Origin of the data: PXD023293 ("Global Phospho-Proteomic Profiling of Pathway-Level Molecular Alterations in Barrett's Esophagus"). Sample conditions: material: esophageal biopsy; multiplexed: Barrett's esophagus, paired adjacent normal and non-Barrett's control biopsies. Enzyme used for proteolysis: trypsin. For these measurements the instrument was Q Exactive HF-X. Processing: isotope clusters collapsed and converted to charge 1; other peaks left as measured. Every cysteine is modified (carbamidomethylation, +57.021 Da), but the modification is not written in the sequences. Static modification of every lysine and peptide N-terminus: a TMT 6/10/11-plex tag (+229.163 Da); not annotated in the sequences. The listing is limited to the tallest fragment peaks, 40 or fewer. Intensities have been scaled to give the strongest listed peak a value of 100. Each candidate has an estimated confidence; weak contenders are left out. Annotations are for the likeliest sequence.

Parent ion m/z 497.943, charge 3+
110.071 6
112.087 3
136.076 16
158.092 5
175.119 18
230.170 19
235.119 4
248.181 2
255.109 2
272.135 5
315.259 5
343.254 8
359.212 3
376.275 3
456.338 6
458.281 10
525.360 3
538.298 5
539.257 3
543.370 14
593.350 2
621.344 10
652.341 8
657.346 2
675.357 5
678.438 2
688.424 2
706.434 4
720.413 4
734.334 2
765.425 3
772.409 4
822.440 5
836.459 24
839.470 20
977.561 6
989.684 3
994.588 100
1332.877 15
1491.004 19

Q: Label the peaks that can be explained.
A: 230.17: tag ion, 175.12: y1, 136.08: immonium Y, 621.34: b3, 458.28: b2, 110.07: immonium H, 538.30: y4, 675.36: y5, 158.09: y1-NH3, 772.41: y6, 720.41: b4, 112.09: immonium R-NH3, 359.21: b1, 593.35: a3, 657.35: y5-H2O

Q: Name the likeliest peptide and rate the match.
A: EVYVPHTVYR (confident, 99%)

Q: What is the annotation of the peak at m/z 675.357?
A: m/z 675.357: y5, the last 5 residues (HTVYR), charge 1+.

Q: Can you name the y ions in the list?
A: y1, y4, y5 and y6.

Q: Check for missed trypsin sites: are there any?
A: None.

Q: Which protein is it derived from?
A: Dedicator of cytokinesis protein 8 (DOCK8, Q8NF50), residues 551 to 560.